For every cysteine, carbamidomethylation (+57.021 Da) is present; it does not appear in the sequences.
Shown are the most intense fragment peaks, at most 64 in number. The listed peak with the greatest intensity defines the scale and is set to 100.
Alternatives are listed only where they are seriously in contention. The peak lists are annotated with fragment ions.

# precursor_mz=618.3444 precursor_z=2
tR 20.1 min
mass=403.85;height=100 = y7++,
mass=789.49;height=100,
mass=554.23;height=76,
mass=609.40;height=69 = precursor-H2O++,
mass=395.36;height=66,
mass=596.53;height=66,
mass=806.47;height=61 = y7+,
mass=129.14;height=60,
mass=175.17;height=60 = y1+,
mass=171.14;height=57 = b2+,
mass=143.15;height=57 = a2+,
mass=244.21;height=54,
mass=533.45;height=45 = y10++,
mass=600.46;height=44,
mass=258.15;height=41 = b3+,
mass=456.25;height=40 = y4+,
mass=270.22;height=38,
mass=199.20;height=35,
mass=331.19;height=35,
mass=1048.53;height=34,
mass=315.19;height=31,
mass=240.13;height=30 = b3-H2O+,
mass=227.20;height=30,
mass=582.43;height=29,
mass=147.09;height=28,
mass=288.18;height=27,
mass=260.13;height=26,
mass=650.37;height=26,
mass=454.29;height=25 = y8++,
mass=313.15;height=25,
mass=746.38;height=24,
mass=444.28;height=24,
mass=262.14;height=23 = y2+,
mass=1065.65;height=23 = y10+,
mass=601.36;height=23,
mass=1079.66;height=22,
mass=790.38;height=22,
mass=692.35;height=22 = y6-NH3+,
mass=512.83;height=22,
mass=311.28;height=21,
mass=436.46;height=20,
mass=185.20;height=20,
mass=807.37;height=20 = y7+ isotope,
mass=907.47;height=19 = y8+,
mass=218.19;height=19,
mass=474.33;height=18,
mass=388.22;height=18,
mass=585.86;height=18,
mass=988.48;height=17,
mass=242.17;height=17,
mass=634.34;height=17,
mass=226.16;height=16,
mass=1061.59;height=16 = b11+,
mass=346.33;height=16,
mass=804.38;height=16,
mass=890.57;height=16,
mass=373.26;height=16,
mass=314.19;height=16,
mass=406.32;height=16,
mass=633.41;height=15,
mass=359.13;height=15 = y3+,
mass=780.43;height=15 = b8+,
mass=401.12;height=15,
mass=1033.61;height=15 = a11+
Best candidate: AVSATPPRPPSR
Reliability: 99%
Monoisotopic mass: 1234.6782 Da | Error: -3.2 ppm | Explained intensity: 37% | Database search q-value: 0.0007 | Source protein: Dual E2 ubiquitin-conjugating enzyme/E3 ubiquitin-protein ligase BIRC6 (BIRC6, Q9NR09) | Protein positions: 3927-3938

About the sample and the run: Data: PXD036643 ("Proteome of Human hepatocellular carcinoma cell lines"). Organism(s): Homo sapiens. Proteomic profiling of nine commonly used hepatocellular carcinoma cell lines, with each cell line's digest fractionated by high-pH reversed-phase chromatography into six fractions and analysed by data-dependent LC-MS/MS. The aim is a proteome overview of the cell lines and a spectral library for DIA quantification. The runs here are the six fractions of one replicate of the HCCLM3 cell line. Conditions of this sample: run type: fraction series; strain: HCCLM3; material: cultured cells; health: hepatocellular carcinoma; medium: DMEM with 10% fetal bovine serum; extract: whole-cell lysate tryptic peptides, high-pH reversed-phase fractionated; fraction: 4. Enzyme used for proteolysis: trypsin. Spectra from Q Exactive HF, fragmentation method HCD. The fragment scans are low resolution (about ±0.5 m/z).